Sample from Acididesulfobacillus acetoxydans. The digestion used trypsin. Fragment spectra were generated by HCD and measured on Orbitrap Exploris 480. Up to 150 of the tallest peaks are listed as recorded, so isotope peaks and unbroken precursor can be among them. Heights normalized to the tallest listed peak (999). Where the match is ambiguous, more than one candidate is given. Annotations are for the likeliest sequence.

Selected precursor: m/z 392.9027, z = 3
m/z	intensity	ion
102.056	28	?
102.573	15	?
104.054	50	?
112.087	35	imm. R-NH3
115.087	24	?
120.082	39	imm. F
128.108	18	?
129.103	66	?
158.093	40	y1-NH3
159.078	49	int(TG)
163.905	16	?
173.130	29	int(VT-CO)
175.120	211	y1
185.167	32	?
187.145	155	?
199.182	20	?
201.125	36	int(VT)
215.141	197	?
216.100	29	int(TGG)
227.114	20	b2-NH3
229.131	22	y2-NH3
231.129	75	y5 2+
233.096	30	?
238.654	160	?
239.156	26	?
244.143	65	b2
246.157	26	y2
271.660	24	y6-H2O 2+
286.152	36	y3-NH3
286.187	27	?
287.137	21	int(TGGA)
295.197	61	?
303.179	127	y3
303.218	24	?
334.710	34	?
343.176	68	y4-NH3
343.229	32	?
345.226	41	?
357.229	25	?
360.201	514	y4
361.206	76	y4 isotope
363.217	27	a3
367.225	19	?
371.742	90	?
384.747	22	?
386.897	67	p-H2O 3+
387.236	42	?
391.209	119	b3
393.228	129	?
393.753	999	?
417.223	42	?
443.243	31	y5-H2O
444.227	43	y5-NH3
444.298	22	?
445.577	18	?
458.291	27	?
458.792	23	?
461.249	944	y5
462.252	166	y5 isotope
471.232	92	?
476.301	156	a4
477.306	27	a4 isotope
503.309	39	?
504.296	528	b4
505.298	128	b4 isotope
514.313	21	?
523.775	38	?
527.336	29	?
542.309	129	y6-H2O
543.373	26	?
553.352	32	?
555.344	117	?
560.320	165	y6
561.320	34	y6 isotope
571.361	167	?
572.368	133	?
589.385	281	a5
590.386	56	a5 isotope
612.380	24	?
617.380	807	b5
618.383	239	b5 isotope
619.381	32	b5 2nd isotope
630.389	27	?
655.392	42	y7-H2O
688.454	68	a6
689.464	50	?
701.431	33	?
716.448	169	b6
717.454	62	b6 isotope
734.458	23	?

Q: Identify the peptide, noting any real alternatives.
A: SRFILVTGGAR 0.99

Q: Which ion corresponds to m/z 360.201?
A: The ion y4 gives the peak at m/z 360.201; it corresponds to the last 4 residues (GGAR), charge 1+.

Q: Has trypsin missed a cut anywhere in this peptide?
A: Yes, 1: after R2.